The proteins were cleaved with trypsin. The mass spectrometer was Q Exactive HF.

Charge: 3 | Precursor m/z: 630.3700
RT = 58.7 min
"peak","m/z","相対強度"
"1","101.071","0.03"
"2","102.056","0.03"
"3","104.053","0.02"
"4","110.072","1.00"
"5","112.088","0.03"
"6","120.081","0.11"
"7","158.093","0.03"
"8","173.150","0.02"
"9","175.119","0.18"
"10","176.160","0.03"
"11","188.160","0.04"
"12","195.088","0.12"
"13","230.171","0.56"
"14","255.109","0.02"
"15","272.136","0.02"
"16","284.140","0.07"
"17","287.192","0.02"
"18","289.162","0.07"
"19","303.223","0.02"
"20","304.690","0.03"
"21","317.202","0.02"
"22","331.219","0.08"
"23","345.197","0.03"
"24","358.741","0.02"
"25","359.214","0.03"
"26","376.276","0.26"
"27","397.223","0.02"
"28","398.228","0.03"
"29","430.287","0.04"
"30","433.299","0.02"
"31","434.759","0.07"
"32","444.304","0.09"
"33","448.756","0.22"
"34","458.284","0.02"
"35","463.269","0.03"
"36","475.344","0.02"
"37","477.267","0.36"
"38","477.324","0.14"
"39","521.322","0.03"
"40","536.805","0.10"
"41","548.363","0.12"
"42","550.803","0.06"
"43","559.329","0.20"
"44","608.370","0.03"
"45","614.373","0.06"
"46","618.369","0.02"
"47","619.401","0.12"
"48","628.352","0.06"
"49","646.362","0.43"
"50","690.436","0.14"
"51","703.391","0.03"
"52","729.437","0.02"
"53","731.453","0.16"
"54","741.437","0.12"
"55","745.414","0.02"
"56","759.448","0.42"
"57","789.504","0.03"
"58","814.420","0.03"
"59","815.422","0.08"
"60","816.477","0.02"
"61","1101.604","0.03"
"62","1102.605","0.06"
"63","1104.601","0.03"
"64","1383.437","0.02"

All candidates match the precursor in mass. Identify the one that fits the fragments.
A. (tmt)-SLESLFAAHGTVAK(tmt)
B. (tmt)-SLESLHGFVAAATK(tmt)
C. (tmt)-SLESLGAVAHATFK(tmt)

Candidate B.

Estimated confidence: 99%
Fragment ions: imm. H (110.072); tag ion (230.171); b4 (646.362); b5 (759.448); b7++ (477.267); y1 (376.276); b6++ (448.756); b3 (559.329); a5 (731.453); y5 (690.436); y2 (477.324); y4 (619.401); y3 (548.363); b5-H2O (741.437); HG internal (195.088); imm. F (120.081); b8++ (550.803); b4-H2O (628.352); b2 (430.287); y6 (789.504); imm. E (102.056); a4 (618.369); b1 (317.202)